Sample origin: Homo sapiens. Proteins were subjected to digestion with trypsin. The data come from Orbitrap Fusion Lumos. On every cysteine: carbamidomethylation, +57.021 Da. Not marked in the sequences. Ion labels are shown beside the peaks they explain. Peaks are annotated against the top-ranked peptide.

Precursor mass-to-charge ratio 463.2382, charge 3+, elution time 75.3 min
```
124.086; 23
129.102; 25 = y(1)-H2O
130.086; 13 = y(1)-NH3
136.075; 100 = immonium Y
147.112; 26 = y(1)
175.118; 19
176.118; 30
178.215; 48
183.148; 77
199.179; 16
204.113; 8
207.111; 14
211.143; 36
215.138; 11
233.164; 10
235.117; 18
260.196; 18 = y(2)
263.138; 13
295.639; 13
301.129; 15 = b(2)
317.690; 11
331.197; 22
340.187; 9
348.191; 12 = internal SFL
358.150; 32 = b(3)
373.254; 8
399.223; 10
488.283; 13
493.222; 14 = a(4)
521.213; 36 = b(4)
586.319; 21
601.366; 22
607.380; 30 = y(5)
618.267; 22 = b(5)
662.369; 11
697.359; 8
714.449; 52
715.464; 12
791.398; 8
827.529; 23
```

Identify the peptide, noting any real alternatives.
YHGYPYSFLIK
P(correct): 0.99

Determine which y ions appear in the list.
y1, y2 and y5.

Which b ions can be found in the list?
b2, b3, b4 and b5.

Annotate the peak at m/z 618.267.
That peak, m/z 618.267, is b(5): the first 5 residues (YHGYP), charge 1+.